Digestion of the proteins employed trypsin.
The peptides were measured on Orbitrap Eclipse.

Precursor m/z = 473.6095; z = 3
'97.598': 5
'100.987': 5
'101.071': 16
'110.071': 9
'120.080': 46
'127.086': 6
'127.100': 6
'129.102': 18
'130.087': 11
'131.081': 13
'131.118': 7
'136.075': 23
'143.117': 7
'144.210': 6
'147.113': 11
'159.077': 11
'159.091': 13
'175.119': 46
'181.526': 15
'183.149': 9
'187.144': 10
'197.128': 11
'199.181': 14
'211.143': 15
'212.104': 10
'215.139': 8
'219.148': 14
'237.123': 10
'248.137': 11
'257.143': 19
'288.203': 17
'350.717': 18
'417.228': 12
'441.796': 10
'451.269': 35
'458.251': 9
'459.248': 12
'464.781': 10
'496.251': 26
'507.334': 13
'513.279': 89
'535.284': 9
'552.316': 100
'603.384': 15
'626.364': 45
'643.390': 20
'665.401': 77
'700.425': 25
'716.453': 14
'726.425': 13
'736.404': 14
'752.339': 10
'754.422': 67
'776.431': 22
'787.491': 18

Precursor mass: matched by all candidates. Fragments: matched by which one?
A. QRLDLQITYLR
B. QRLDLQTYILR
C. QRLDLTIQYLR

A, that is, QRLDLQITYLR. Matched b and y ions by option: 9 for A, 7 for B and 6 for C.

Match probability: 99%
Peak labels: [(101.071, "a1"), (136.075, "imm Y"), (175.119, "y1"), (187.144, "internal IT-CO"), (197.128, "internal IT-H2O"), (215.139, "internal IT"), (248.137, "b4-H2O^2"), (257.143, "b4^2"), (288.203, "y2"), (451.269, "y3"), (496.251, "b4-NH3"), (513.279, "b4"), (535.284, "y4-NH3"), (552.316, "y4"), (626.364, "b5"), (665.401, "y5"), (726.425, "a6"), (754.422, "b6"), (776.431, "y6-NH3")]